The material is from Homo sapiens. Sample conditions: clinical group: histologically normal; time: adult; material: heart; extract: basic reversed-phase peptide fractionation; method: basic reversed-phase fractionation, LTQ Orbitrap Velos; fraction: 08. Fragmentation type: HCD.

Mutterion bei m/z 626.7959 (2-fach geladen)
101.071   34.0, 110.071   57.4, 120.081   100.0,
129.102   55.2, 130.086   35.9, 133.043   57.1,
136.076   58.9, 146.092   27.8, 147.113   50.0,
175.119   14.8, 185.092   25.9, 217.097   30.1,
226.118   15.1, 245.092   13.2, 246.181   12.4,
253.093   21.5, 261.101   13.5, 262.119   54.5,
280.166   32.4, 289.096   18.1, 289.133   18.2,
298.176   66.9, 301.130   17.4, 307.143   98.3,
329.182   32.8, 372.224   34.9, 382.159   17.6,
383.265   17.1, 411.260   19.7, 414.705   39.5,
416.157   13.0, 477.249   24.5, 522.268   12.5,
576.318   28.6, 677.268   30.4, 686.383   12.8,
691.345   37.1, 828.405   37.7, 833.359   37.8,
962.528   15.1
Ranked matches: {"FNYHDVGIC[Carbamidomethyl]K": "99%"}
Elemental formula: C56H81N15O16S
Error: +5.3 ppm
Explained intensity: 66%
Source protein: Succinate dehydrogenase [ubiquinone] cytochrome b small subunit, mitochondrial (SDHD, O14521)
Taxon: Homo sapiens
Order not fixed by the main ion series: F1-N2
Ion assignments: 110.071 immonium H; 120.081 immonium F; 129.102 y1-H2O+; 130.086 y1-NH3+; 133.043 immonium C(cam); 136.076 immonium Y; 147.113 y1+; 245.092 b2-NH3+; 253.093 int HD; 262.119 b2+; 289.133 y2-H2O+; 301.130 int YH; 307.143 y2+; 414.705 y7++; 416.157 int YHD; 477.249 y4+; 576.318 y5+; 677.268 b5+; 691.345 y6+; 828.405 y7+; 833.359 b7+